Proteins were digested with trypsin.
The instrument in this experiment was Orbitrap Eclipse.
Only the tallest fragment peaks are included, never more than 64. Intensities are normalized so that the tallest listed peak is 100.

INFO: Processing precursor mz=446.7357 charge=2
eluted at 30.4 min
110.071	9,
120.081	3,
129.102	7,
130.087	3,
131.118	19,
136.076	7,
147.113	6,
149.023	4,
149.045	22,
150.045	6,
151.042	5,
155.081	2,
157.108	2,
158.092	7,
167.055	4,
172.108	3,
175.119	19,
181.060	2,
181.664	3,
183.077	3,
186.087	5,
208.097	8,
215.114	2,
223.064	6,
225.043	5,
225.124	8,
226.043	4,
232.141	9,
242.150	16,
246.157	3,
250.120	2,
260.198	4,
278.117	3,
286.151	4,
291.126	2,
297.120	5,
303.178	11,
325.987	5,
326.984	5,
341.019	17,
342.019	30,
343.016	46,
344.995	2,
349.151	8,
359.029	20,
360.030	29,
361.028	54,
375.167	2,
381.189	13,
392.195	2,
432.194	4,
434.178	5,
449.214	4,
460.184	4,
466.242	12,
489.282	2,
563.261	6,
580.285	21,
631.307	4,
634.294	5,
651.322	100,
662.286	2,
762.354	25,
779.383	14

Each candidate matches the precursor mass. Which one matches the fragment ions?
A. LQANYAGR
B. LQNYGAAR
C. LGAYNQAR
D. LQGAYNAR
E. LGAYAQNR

A, i.e. LQANYAGR.

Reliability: confident, 99%
Identified fragments: 175.12: y1 +R; 232.14: y2 +G; 303.18: y3 +A; 466.24: y4 +Y; 580.29: y5 +N; 651.32: y6 +A; 779.38: y7 +Q; 242.15: b2 +LQ; 157.11: y1-H2O; 158.09: y1-NH3; 215.11: y2-NH3; 286.15: y3-NH3; 449.21: y4-NH3; 563.26: y5-NH3; 634.29: y6-NH3; 762.35: y7-NH3; 225.12: b2-NH3; 349.15: internal ANY; 136.08: imm(Y)